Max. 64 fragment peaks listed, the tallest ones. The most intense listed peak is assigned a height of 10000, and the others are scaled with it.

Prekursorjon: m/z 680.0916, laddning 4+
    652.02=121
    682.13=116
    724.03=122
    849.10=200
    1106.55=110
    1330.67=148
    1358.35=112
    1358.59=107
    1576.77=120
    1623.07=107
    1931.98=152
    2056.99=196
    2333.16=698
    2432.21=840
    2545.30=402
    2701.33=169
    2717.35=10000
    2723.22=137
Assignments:
- y13, 1576.77
- y16, 2056.99
- y17^3, 724.03
- y18, 2333.16
- y19, 2432.21
- y20, 2545.30
- y20^3, 849.10
- y21^2, 1330.67
- b18^2, 1106.55
- p, 2717.35
Assignment: GDIVYIHK(hib)EVDKNWLEGEHHGR (prob. 0.30) / GDIVYIHKEVDK(hib)NWLEGEHHGR (prob. 0.05) / anything else (prob. 0.65)
Neutral mass: 2716.337 Da

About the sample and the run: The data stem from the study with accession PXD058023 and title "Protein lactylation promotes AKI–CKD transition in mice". Biological source: Mus musculus. Experimental condition: material: kidney. Protease for the digest: trypsin. The data come from timsTOF Pro. The peak lists were processed by MaxQuant, which moves fragments of known charge to their 1+ m/z.